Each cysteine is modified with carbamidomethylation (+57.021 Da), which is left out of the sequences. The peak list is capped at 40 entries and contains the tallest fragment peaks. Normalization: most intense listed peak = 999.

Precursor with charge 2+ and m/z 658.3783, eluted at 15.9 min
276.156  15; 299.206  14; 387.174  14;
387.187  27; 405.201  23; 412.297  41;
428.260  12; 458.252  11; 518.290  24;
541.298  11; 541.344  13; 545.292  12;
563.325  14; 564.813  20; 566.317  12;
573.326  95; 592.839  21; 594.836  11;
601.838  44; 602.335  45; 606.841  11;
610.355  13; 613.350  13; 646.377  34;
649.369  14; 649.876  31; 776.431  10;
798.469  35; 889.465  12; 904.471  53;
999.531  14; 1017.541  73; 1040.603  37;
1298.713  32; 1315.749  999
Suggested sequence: LGKLEEKIEEK
ID confidence: 0.99
Also possible: none found
Mods: none; Elemental formula: C58H102N14O20; Matched intensity: 90%; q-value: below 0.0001; Protein match: DUF883 domain-containing protein (BruAb1_1648, Q57BL6); Protein positions: 8-18; Organism: Brucella abortus; Neutral mass: 1314.742 Da; Order taken from the database: E10-K11
Labelled peaks:
276.156  15 y2; 299.206  14 b3; 387.174  14 unassigned;
387.187  27 y3-H2O; 405.201  23 y3; 412.297  41 b4;
428.260  12 unassigned; 458.252  11 unassigned; 518.290  24 y4;
541.298  11 unassigned; 541.344  13 b5; 545.292  12 unassigned;
563.325  14 unassigned; 564.813  20 y9-NH3 2+; 566.317  12 unassigned;
573.326  95 y9 2+; 592.839  21 y10-H2O 2+; 594.836  11 unassigned;
601.838  44 y10 2+; 602.335  45 y10 2+ iso1; 606.841  11 unassigned;
610.355  13 unassigned; 613.350  13 unassigned; 646.377  34 y5;
649.369  14 prec-H2O 2+; 649.876  31 prec-NH3 2+; 776.431  10 unassigned;
798.469  35 b7; 889.465  12 unassigned; 904.471  53 y7;
999.531  14 y8-H2O; 1017.541  73 y8; 1040.603  37 b9;
1298.713  32 unassigned; 1315.749  999 prec

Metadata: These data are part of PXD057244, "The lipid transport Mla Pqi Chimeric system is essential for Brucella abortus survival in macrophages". This sample is of Brucella abortus origin. Conditions of this sample: material: cell lysate; extract: Strep-tag affinity pull-down of MpcA (MagStrep XT beads). Cleaved with trypsin. Instrument used: timsTOF Pro.